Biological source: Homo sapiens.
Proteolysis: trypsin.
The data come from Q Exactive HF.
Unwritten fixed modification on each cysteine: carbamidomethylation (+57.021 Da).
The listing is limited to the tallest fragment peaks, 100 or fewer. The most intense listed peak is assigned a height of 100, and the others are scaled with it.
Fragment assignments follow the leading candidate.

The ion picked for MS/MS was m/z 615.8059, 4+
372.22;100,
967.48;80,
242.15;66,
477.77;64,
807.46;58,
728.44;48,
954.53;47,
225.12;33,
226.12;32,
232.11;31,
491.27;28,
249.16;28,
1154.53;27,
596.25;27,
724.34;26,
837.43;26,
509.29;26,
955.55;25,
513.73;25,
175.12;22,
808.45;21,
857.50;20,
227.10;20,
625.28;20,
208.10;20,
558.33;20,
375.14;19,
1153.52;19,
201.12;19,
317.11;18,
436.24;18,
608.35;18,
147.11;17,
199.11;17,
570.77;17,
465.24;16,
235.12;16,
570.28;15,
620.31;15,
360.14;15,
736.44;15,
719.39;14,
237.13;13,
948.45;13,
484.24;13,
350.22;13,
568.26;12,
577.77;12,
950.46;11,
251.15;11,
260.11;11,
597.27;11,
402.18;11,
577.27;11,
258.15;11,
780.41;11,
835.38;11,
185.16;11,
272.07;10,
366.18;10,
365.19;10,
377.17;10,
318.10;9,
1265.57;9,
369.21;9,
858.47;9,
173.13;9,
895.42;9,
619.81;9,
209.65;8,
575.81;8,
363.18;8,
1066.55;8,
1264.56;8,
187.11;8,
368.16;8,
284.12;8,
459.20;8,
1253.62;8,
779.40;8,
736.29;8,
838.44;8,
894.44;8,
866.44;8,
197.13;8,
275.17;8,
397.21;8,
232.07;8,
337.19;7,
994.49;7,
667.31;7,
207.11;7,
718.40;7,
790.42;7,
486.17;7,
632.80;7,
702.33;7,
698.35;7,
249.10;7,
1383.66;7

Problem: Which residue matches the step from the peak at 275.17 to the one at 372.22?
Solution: Measured gap 97.05 versus residue mass 97.05: a match to proline (P).

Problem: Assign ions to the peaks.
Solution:
y1 147.11
b2-NH3 225.12
b2 242.15
y2-NH3 258.15
y2 275.17
SND internal 317.11
HPQ internal 363.18
QVH internal 365.19
DLH internal 366.18
y3 372.22
CVD internal 375.14
b3 402.18
VCAQ internal 459.20
y8++ 484.24
y4-H2O 491.27
y4 509.29
y5 608.35
y6-NH3 719.39
y7-NH3 790.42
y7 807.46
b7 866.44
b8-NH3 948.45
y8-NH3 950.46
y8 967.48
y9 1066.55

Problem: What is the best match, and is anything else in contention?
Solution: LQCVDLHVISNDVCAQVHPQK, high, 99%

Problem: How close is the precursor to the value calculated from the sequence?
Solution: A theoretical m/z of 615.8085 puts the error at -4.2 ppm.

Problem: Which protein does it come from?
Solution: Prostate-specific antigen (KLK3, P07288), residues 171 to 191.